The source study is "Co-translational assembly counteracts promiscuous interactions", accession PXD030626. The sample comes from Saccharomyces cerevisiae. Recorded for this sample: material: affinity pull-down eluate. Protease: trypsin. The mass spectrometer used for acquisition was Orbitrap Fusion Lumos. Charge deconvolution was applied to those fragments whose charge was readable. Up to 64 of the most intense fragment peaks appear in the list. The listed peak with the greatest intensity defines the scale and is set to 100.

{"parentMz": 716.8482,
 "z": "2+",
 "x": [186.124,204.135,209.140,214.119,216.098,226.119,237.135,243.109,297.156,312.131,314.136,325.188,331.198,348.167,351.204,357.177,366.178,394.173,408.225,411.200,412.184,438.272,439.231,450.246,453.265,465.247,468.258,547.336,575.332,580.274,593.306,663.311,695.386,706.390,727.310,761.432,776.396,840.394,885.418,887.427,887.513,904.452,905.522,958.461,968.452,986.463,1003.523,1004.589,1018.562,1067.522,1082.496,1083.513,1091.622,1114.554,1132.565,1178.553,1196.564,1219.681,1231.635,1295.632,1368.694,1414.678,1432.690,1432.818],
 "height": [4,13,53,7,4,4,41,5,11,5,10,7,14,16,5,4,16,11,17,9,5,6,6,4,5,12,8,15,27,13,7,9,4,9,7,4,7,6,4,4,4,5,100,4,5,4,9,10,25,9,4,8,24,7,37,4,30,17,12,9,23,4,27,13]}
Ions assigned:
| m/z | ion |
|---|---|
| 204.135 | y2 |
| 351.204 | y3 |
| 408.225 | y4 |
| 580.274 | y6 |
| 727.310 | y7 |
| 840.394 | y8 |
| 968.452 | y9 |
| 1067.522 | y10 |
| 1196.564 | y11 |
| 1295.632 | y12 |
| 237.135 | b2 |
| 366.178 | b3 |
| 465.247 | b4 |
| 593.306 | b5 |
| 706.390 | b6 |
| 1082.496 | b10 |
| 186.124 | y2-H2O |
| 663.311 | y7-CH4SO |
| 776.396 | y8-CH4SO |
| 412.184 | y8-NH3++ |
| 904.452 | y9-CH4SO |
| 1003.523 | y10-CH4SO |
| 1132.565 | y11-CH4SO |
| 1178.553 | y11-H2O |
| 1231.635 | y12-CH4SO |
| 348.167 | b3-H2O |
| 209.140 | a2 |
| 1432.690 | p |
| 357.177 | internal EVQ |
Peptide matches:
1) HVEVQLM(+15.99)GDGFGK 99%
Molecular formula: C62H97N17O20S | Calculated monoisotopic mass: 1431.6816 Da | Mass error: +0.1 ppm | Explained intensity: 49% | Cleavages seen: 10 of 12 | Protein: Urea amidolyase (DUR1,2, P32528) | Taxon: Saccharomyces cerevisiae | Measured neutral mass: 1431.682 Da | Order not shown by the fragments: G8-D9, G12-K13